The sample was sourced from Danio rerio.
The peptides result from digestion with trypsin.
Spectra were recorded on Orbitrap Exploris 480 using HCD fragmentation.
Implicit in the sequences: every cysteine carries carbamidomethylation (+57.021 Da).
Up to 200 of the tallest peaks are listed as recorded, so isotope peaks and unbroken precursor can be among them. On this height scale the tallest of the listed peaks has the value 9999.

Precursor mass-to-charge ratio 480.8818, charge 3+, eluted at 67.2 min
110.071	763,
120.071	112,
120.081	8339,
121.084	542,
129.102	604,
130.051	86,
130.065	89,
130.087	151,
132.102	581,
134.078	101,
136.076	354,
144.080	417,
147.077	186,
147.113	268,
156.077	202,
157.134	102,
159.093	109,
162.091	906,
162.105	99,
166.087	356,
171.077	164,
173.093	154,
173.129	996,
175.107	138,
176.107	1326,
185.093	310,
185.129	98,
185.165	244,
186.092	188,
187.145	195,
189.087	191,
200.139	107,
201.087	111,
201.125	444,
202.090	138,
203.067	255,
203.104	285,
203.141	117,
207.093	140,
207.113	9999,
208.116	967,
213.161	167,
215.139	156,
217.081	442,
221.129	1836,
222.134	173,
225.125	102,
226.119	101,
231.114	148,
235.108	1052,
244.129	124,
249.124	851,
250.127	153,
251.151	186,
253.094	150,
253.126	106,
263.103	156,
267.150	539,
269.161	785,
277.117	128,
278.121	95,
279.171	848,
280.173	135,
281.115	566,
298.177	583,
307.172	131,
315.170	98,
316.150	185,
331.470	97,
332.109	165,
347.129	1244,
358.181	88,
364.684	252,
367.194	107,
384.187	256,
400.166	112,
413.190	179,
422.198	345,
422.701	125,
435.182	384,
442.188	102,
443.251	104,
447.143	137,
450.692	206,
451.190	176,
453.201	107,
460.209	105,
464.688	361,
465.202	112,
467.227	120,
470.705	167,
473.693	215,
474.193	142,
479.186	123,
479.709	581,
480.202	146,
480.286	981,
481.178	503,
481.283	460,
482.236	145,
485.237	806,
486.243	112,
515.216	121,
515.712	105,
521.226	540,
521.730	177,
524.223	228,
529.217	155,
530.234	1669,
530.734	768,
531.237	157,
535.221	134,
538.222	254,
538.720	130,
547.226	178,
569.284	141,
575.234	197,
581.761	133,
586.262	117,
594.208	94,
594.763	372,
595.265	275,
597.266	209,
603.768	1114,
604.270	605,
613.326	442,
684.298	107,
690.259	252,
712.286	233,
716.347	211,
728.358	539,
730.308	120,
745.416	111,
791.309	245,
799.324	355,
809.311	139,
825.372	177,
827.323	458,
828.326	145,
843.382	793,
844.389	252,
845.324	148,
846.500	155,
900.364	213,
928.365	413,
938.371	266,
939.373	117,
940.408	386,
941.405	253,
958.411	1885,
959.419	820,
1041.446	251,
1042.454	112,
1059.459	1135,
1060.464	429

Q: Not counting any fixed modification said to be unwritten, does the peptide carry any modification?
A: Modifications to report: none.

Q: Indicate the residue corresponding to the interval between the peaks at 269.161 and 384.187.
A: gap=115.026; residue=aspartate (D); residue mass=115.027

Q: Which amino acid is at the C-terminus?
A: Residue: leucine or isoleucine (L/I).

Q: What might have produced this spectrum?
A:
  SFFTDDDKTDHL [99%]

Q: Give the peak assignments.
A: 110.07 = imm H, 120.08 = imm F, 121.08 = imm F 13C, 132.10 = y1, 189.09 = int. TD-CO, 207.11 = a2, 208.12 = a2 13C, 217.08 = int. TD, 221.13 = int. FT-CO, 222.13 = int. FT-CO 13C, 231.11 = int. FT-H2O, 235.11 = b2, 244.13 = int. DK, 249.12 = int. FT, 250.13 = int. FT 13C, 251.15 = y2-H2O, 253.09 = int. DH, 269.16 = y2, 307.17 = y5^2, 332.11 = int. TDD, 364.68 = y6^2, 384.19 = y3, 413.19 = y7-H2O^2, 422.20 = y7^2, 422.70 = y7^2 13C, 467.23 = y4-H2O, 470.71 = y8-H2O^2, 482.24 = int. KTDH, 485.24 = y4, 486.24 = y4 13C, 521.23 = y9-H2O^2, 521.73 = y9-H2O^2 13C, 530.23 = y9^2, 530.73 = y9^2 13C, 531.24 = y9^2 13C2, 594.76 = y10-H2O^2, 595.27 = y10-H2O^2 13C, 603.77 = y10^2, 604.27 = y10^2 13C, 613.33 = y5, 728.36 = y6, 825.37 = y7-H2O, 843.38 = y7, 844.39 = y7 13C, 940.41 = y8-H2O, 941.41 = y8-H2O 13C, 958.41 = y8, 959.42 = y8 13C, 1041.45 = y9-H2O, 1042.45 = y9-H2O 13C, 1059.46 = y9, 1060.46 = y9 13C

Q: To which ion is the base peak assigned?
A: m/z 207.113 is assigned as a2, that is, the first 2 residues (SF), charge 1+, minus CO.